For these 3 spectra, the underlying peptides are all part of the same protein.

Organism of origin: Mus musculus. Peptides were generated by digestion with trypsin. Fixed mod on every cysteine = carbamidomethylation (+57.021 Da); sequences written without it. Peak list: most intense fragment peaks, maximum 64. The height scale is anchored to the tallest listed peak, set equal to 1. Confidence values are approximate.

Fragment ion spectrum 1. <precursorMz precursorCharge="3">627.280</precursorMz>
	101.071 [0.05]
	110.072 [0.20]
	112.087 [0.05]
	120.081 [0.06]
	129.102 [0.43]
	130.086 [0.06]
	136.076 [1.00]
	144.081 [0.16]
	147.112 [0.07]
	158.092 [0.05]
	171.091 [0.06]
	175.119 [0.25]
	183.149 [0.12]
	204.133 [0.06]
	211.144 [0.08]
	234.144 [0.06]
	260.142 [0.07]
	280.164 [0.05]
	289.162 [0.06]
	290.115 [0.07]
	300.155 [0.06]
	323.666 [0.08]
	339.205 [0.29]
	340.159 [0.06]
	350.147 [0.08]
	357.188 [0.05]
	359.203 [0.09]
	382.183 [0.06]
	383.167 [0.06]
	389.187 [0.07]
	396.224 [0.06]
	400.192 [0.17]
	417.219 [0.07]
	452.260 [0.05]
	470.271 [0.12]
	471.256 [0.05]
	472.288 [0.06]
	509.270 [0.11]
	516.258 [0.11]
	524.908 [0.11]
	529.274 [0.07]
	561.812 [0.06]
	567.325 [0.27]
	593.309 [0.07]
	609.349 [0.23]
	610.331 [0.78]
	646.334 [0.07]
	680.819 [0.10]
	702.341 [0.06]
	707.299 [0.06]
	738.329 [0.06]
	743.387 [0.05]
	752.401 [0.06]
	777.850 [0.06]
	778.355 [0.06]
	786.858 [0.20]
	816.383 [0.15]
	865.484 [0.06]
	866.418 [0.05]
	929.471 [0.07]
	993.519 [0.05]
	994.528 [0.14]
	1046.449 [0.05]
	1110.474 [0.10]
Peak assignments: 101.071 -> immonium Q | 110.072 -> immonium H | 120.081 -> immonium F | 129.102 -> y1-18 | 130.086 -> y1-17 | 136.076 -> immonium Y | 147.112 -> y1 | 234.144 -> y2 | 290.115 -> b3-18 | 323.666 -> y5(2+) | 350.147 -> internal PDH | 509.270 -> y4 | 524.908 -> y13(3+) | 646.334 -> y5 | 680.819 -> y11(2+) | 707.299 -> internal PDHLED | 738.329 -> y12(2+) | 777.850 -> y13-18(2+) | 778.355 -> y13-17(2+) | 786.858 -> y13(2+) | 866.418 -> y7 | 1110.474 -> y9
What it could be:
#1 GSYPDHLEDGYHFQSK, very high

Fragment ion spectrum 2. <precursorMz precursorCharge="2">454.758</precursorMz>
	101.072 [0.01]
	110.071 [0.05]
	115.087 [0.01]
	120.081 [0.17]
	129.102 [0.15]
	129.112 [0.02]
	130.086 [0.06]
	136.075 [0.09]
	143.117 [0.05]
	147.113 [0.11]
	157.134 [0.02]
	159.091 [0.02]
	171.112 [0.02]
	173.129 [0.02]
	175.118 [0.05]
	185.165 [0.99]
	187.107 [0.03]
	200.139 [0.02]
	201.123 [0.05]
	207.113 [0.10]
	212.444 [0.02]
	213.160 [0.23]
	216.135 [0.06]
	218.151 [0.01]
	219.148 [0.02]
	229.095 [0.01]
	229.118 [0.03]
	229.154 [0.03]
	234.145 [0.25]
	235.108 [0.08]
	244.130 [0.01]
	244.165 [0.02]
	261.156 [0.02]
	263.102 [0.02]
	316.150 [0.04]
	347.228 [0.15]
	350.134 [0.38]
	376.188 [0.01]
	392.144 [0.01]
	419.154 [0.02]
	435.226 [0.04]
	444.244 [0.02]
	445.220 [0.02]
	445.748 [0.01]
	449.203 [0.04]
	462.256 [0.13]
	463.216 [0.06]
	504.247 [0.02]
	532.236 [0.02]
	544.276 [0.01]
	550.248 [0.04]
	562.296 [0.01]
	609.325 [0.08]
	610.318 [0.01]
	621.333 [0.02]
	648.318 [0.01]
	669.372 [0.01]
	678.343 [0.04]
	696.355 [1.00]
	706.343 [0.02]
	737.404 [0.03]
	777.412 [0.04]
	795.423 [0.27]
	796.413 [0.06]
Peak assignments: 120.081 -> immonium F | 129.102 -> y1-18 | 130.086 -> y1-17 | 147.113 -> y1 | 173.129 -> internal LS-28 | 185.165 -> a2 | 187.107 -> internal VS | 201.123 -> internal LS | 207.113 -> internal SF-28 | 213.160 -> b2 | 216.135 -> y2-18 | 229.118 -> internal DL | 234.145 -> y2 | 235.108 -> internal SF | 263.102 -> internal FD | 316.150 -> internal DLS | 347.228 -> y3 | 350.134 -> internal SFD | 376.188 -> internal FDL | 444.244 -> y4-18 | 445.748 -> p-18(2+) | 449.203 -> internal VSFD | 462.256 -> y4 | 463.216 -> internal SFDL | 544.276 -> b5-18 | 609.325 -> y5 | 678.343 -> y6-18 | 696.355 -> y6 | 777.412 -> y7-18 | 795.423 -> y7
What it could be:
#1 IVSFDLSK, very high

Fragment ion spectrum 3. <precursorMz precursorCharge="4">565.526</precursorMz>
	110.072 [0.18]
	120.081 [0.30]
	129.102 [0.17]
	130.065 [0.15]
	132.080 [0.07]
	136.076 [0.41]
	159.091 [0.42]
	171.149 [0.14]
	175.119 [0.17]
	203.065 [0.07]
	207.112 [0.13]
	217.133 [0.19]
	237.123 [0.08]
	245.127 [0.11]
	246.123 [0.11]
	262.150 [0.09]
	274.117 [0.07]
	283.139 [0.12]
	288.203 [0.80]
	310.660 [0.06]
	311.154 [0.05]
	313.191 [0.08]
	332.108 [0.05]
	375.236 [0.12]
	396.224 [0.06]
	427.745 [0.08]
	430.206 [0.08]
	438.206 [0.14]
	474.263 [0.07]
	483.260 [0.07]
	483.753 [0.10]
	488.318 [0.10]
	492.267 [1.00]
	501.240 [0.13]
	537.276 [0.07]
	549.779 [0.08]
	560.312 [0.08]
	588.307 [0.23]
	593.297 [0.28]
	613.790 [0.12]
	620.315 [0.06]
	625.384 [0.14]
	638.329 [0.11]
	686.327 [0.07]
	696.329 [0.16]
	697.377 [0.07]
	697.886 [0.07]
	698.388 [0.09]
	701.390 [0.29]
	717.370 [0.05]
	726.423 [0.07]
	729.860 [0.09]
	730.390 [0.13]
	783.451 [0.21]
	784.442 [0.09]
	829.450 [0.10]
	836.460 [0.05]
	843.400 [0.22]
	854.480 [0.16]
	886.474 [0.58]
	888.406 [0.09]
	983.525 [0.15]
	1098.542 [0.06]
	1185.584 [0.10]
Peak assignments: 110.072 -> immonium H | 136.076 -> immonium Y | 159.091 -> immonium W | 175.119 -> y1 | 203.065 -> internal SD | 245.127 -> y2-17 | 246.123 -> internal SW-28 | 262.150 -> y2 | 274.117 -> internal SW | 283.139 -> b3-18 | 310.660 -> b6-18(2+) | 311.154 -> b6-17(2+) | 313.191 -> y5(2+) | 332.108 -> internal SDE | 375.236 -> y3 | 427.745 -> y8(2+) | 438.206 -> b4 | 483.260 -> y9-18(2+) | 483.753 -> y9-17(2+) | 488.318 -> y4 | 492.267 -> y9(2+) | 537.276 -> b5 | 549.779 -> y10(2+) | 593.297 -> y11(2+) | 620.315 -> b6-18 | 625.384 -> y5 | 638.329 -> b6 | 686.327 -> y12(2+) | 726.423 -> y6 | 729.860 -> y13(2+) | 783.451 -> y7 | 836.460 -> y8-18 | 854.480 -> y8 | 888.406 -> b8 | 983.525 -> y9 | 1098.542 -> y10 | 1185.584 -> y11
What it could be:
#1 KGDHVTYSWSDEAGTHLLSR, very high
Looks chimeric with: FPGQLNADLR/2 at m/z 565.80, with 288.203 -> y2 | 430.206 -> b4 | 474.263 -> y4 | 588.307 -> y5 | 701.390 -> y6 | 829.450 -> y7 | 843.400 -> b8 | 886.474 -> y8

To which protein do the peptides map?
Signaling lymphocytic activation molecule (Slamf1, Q9QUM4).

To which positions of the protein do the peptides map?
IVSFDLSK (79-86), GSYPDHLEDGYHFQSK (87-102), KGDHVTYSWSDEAGTHLLSR (171-190).

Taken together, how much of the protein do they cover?
The peptides include 44 of the 343 residues of the protein (13%).